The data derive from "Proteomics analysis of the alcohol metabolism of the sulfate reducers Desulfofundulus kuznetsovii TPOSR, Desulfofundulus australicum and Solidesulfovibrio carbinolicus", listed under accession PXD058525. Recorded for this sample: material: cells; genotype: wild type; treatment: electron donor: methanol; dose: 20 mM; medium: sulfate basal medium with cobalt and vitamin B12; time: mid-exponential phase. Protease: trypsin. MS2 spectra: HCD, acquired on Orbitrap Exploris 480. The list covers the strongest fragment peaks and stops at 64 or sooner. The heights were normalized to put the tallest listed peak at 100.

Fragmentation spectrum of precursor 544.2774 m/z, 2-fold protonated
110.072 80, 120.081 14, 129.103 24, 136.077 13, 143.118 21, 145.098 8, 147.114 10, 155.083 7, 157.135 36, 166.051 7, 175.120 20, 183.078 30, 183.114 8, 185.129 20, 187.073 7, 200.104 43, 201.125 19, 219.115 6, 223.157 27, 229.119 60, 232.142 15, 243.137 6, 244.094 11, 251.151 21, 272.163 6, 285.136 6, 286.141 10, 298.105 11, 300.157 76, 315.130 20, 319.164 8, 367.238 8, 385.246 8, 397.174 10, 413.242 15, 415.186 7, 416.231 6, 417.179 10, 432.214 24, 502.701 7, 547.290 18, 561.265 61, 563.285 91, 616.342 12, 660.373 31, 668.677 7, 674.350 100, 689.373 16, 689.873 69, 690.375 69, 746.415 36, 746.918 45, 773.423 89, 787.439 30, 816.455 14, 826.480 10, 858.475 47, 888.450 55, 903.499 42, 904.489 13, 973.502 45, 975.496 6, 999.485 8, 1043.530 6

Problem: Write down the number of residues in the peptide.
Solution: Peptide length = 10 residues.

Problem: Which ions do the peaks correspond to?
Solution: {"147.114": "y1", "319.164": "y3", "563.285": "y5", "773.423": "y7", "888.450": "y8", "200.104": "b2", "315.130": "b3", "129.103": "y1-H2O", "999.485": "y9-NH3", "183.078": "b2-NH3", "298.105": "b3-NH3", "417.179": "internal PFGD", "120.081": "imm(F)"}

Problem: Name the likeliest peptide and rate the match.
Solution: AQDPLPFGDK
Estimated probability: 99%
Likely interfering peptide: IDALLEAEGR (2+, m/z 543.80): y1 175.120, b2 229.119, y2 232.142, b3 300.157, b4 413.242, y5 561.265, y6 674.350, y7 787.439, y8 858.475, y9 973.502